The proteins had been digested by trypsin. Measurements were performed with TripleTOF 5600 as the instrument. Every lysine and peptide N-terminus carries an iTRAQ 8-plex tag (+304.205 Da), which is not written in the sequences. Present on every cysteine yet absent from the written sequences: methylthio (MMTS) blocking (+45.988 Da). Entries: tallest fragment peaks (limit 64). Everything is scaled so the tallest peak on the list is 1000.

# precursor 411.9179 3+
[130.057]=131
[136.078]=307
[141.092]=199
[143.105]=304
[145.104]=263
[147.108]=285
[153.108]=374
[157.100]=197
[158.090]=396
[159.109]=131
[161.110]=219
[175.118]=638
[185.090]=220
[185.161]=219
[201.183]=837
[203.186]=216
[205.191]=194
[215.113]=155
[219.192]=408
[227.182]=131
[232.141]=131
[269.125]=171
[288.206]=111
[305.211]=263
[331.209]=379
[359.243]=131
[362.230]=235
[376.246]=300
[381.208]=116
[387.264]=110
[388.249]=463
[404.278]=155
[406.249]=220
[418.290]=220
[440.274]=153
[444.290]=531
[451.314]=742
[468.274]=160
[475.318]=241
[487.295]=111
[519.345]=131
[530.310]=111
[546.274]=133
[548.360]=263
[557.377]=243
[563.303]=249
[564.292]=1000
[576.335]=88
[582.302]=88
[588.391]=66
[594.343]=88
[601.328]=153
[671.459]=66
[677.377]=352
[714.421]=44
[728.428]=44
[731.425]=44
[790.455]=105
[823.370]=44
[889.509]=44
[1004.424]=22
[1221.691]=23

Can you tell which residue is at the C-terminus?
Arginine, R.

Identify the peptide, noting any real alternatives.
  GSDIIIVGR, very high

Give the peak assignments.
ion	m/z
b3+	564.292
y1+	175.118
y4+	444.290
y1-NH3+	158.090
y3+	331.209
b4+	677.377
whole tag	305.211
y5+	557.377
b1+	362.230
parent-NH3+++	406.249
y2-NH3+	215.113
b3-H2O+	546.274
y2+	232.141
b5+	790.455

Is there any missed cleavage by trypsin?
None present.

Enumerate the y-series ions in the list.
y1, y2, y3, y4 and y5.

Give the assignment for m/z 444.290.
m/z 444.290, ion y4+, the last 4 residues (IVGR), charge 1+.